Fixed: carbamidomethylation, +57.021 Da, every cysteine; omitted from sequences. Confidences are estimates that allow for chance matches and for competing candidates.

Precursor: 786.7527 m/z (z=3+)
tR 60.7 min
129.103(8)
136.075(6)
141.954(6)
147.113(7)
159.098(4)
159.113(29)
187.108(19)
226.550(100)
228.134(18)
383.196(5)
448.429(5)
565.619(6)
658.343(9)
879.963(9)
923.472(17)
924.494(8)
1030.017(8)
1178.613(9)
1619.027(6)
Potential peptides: {"SVINVSSVSGLHGSVGQINYAAAK": "probable"}
PTMs: none
Chemical formula: C102H168N30O34
Calculated mass: 2357.2339 Da
Share of listed intensity explained: 47%
Cleavages seen: 6 of 23
Source protein: NAD-binding protein (FOMPIDRAFT_1024125, S8E8I2)
Location: 155-178
Measured neutral mass: 2357.236 Da
Residues whose order the peaks leave open: S1-V2, I3-V5, S7-L11, G13-A23
Ion assignments: 147.113 (y(1)) | 1178.613 (y(12)) | 658.343 (y(13)++) | 879.963 (y(18)++) | 923.472 (y(19)++) | 187.108 (b(2)) | 129.103 (y(1)-H2O) | 159.113 (a(2)) | 228.134 (int IN) | 136.075 (imm(Y))

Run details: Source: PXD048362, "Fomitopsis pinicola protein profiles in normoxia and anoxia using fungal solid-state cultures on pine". Origin (species): Fomitopsis pinicola. Enzyme used for proteolysis: trypsin. Source instrument: Orbitrap Exploris 480.